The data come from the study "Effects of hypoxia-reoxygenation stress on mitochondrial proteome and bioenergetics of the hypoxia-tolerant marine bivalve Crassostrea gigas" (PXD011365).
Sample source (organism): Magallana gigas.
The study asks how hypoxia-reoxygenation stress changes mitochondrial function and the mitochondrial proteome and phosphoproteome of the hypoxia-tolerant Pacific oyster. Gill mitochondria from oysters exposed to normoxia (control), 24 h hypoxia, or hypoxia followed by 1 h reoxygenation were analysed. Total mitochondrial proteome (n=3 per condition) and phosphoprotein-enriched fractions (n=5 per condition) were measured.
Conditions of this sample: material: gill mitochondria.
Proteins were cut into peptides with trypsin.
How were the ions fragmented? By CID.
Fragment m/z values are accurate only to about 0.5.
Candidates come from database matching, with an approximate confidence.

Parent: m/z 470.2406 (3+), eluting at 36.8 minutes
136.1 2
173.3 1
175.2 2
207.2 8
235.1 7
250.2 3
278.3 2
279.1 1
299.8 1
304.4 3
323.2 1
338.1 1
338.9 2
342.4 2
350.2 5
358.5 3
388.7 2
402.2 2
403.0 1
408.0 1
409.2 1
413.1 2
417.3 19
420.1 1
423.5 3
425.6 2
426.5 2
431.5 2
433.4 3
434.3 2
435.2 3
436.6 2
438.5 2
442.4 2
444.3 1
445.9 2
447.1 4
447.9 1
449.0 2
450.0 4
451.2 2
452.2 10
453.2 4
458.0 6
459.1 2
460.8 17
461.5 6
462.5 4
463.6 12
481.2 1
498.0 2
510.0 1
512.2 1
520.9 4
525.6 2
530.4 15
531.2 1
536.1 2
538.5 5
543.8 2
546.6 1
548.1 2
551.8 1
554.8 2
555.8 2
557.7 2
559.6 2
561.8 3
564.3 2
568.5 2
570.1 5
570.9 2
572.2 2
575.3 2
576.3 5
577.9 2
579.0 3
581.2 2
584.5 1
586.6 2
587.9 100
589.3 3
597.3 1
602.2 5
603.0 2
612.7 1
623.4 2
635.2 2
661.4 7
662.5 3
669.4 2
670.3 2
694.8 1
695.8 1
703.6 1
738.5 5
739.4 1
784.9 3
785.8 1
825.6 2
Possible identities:
1) AYDILGNTKEER 0.99
PTMs: none
Molecular formula: C60H97N17O22
Share of listed intensity explained: 45%
Precursor neutral mass: 1407.700 Da
Residues whose order the peaks leave open: A1-Y2, G6-K9, E11-R12
Peak identities:
* 136.1 = Imm-Y
* 207.2 = a2
* 235.1 = b2
* 304.4 = y2
* 350.2 = b3
* 417.3 = y7 2+
* 433.4 = y3
* 463.6 = b4
* 530.4 = y9 2+
* 576.3 = b5
* 587.9 = y10 2+